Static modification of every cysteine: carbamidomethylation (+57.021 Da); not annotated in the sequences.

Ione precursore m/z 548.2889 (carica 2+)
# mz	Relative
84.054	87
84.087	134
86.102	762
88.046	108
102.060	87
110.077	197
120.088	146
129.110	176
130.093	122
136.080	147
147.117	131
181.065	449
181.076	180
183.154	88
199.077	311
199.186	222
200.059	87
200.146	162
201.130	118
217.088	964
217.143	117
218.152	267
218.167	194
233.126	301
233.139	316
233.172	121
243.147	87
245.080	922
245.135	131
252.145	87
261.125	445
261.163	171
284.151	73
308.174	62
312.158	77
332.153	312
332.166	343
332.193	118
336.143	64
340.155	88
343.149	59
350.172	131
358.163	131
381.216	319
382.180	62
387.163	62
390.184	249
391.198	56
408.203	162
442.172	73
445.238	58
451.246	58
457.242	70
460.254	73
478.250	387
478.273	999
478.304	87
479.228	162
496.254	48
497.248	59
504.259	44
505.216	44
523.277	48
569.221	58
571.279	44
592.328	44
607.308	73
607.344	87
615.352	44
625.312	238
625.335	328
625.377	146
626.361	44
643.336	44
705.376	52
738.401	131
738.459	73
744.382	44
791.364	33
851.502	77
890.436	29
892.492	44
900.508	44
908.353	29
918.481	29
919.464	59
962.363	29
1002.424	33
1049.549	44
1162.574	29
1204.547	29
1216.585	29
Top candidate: DEIIFPYAK, 99%
Modifications: none
Formula: C53H78N10O15
Calculated monoisotopic mass: 1094.5648 Da
Precursor mass error: -1.4 ppm
Explained intensity: 35%
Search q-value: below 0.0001
Protein match: 2-oxoglutarate:acceptor oxidoreductase (oorC, A0AAC8N103)
Organism: Helicobacter pylori
Assignments: [(478.273, "y4"), (217.088, "a2"), (245.080, "b2"), (332.166, "internal PYA"), (625.335, "y5"), (381.216, "y3"), (218.152, "y2"), (479.228, "internal FPYA"), (147.117, "y1"), (358.163, "b3"), (738.401, "y6"), (201.130, "y2-NH3"), (340.155, "b3-H2O"), (851.502, "y7"), (460.254, "y4-H2O")]

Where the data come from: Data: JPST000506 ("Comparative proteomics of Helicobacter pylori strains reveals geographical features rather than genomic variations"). Recorded for this sample: organism: Helicobacter pylori. Digest: trypsin.